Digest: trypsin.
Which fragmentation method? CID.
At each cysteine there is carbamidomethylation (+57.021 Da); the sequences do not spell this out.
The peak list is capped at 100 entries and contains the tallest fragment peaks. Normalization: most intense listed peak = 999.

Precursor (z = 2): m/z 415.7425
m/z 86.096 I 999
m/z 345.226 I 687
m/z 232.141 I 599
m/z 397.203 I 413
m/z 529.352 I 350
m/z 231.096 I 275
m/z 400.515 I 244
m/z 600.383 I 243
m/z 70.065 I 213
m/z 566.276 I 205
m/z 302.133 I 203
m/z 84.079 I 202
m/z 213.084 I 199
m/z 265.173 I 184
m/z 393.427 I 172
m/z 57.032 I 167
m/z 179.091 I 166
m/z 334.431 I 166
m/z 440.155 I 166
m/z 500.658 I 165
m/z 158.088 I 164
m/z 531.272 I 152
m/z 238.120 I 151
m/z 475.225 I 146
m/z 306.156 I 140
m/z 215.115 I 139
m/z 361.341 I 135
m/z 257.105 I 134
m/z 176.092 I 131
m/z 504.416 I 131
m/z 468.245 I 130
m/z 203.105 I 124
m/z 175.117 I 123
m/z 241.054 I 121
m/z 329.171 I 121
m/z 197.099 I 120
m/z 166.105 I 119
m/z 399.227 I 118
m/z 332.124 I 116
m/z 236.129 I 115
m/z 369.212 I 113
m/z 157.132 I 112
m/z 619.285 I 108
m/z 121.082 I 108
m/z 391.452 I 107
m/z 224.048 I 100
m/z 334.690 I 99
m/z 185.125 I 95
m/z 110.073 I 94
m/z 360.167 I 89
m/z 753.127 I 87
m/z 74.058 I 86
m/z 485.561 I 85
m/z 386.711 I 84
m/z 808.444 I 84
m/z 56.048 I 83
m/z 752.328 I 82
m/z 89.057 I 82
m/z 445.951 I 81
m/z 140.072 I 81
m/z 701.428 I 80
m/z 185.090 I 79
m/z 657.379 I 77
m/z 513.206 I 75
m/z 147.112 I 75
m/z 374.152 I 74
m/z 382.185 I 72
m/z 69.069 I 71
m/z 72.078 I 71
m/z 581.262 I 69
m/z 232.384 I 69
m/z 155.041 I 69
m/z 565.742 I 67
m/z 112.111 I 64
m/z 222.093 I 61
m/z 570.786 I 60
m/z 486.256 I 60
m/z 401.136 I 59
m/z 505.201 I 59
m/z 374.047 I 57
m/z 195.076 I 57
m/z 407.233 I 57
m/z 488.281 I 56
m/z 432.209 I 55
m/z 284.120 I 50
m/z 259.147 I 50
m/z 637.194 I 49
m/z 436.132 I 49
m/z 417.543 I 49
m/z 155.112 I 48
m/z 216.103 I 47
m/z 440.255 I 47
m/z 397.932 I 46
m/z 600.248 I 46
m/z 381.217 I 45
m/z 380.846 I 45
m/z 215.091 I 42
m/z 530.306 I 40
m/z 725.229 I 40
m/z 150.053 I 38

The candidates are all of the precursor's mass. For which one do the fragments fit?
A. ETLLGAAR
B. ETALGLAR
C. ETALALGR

C (ETALALGR). The number of matched b and y ions is 4 for A, 7 for B and 10 for C.

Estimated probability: 0.99
Annotation:
86.096 → imm(L/I)
345.226 → y3
232.141 → y2
397.203 → b4-H2O
529.352 → y5
231.096 → b2
600.383 → y6
302.133 → b3
213.084 → b2-H2O
265.173 → y5²⁺
215.115 → y2-NH3
468.245 → b5-H2O
203.105 → a2
175.117 → y1
701.428 → y7
486.256 → b5
407.233 → prec-NH3²⁺
284.120 → b3-H2O